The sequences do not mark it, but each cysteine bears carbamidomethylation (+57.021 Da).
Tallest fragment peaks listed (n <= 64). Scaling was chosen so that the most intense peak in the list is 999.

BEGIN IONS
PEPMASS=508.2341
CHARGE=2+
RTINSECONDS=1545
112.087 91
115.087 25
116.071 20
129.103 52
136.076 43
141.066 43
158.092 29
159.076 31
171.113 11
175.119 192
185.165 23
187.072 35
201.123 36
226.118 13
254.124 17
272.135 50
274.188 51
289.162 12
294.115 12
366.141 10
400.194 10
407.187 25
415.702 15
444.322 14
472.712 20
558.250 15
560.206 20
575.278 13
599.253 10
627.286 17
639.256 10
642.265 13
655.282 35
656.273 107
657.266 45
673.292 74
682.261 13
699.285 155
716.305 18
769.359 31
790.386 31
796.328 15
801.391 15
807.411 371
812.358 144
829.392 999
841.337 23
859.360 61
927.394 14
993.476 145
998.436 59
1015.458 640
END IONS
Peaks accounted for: none made
Hits: not identified

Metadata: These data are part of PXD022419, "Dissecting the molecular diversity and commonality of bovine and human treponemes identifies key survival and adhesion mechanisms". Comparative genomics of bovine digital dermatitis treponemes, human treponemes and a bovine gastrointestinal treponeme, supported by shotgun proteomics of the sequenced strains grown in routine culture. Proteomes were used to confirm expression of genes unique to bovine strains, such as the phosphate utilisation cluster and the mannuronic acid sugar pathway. Proteins were digested with trypsin. Instrument | Q Exactive.